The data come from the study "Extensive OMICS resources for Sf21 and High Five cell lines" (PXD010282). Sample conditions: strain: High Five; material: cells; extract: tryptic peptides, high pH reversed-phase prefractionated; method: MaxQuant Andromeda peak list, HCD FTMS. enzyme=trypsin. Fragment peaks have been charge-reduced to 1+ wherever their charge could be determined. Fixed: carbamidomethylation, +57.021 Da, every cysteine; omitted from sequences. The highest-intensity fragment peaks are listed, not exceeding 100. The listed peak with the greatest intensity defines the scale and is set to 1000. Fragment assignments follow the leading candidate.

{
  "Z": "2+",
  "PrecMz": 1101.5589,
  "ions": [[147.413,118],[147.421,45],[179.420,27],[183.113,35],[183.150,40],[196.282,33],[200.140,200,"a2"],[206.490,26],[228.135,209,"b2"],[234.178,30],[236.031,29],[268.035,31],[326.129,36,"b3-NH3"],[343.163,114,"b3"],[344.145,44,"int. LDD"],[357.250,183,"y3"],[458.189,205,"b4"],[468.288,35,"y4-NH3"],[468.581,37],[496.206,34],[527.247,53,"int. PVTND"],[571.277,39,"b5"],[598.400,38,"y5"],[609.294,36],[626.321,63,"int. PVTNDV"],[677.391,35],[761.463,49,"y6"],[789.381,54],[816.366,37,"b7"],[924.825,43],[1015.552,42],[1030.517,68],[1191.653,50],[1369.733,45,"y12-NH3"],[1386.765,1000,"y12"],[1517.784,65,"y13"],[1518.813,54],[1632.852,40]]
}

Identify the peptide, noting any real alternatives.
NLDDLNMPVTNDVYLQPIK
Confidence: 99%

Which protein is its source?
Uncharacterized protein LOC113505954 (LOC113505954, A0A7E5WWU7, Trichoplusia ni), residues 310 to 328.

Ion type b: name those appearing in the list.
b2, b3, b4, b5 and b7.

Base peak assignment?
You are looking at y12 at m/z 1386.765, which corresponds to the last 12 residues (PVTNDVYLQPIK), charge 1+.